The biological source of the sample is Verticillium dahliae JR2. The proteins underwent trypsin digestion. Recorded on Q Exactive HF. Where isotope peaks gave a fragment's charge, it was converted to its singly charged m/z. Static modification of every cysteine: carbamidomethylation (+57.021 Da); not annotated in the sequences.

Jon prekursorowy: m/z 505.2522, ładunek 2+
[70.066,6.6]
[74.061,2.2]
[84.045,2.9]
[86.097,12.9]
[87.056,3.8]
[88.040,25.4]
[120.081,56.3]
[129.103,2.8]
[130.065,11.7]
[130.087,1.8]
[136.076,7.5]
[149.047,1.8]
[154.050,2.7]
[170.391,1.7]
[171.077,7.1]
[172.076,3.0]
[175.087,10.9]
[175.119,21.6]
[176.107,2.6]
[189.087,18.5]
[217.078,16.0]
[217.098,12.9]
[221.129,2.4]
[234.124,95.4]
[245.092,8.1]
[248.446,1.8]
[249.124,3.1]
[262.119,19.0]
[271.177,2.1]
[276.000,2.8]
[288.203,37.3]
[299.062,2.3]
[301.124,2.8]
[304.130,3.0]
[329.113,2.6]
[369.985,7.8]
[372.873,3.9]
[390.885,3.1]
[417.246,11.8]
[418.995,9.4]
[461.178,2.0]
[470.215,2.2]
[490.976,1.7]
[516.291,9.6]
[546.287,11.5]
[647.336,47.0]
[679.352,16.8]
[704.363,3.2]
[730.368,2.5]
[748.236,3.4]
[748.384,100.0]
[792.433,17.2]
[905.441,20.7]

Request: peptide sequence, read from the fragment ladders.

The neutral mass is 1008.490 Da for the 2+ precursor at m/z 505.2522.

The y series goes from the C-terminus, and its starting value is water plus a proton (19.018):
y1 175.119: +156.101 = R
y2 288.203: +113.084 = L/I
y3 417.246: +129.043 = E
y4 546.287: +129.041 = E
y5 647.336: +101.049 = T
y6 748.384: +101.048 = T
End of the y ladder to MH+: 261.11 = possibly F + N (order not shown)

Result: <gap 261.11>TTEELR, incomplete where a mass is shown. Mass does not tell L from I, so L stands for either.

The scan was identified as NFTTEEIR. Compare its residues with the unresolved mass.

261.11 Da is NF, whose residues add up to 261.111.
Whole peptide: calculated 1008.488 Da, measured 1008.490.

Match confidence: 99%
Peak assignments:
T immonium	74.061
E-H2O immonium	84.045
L/I immonium	86.097
a1	87.056
F immonium	120.081
y1	175.119
int(FT-CO)	221.129
a2	234.124
b2-NH3	245.092
int(FT)	249.124
b2	262.119
y2-NH3	271.177
y2	288.203
y3	417.246
y4	546.287
y5	647.336
y6-H2O	730.368
y6	748.384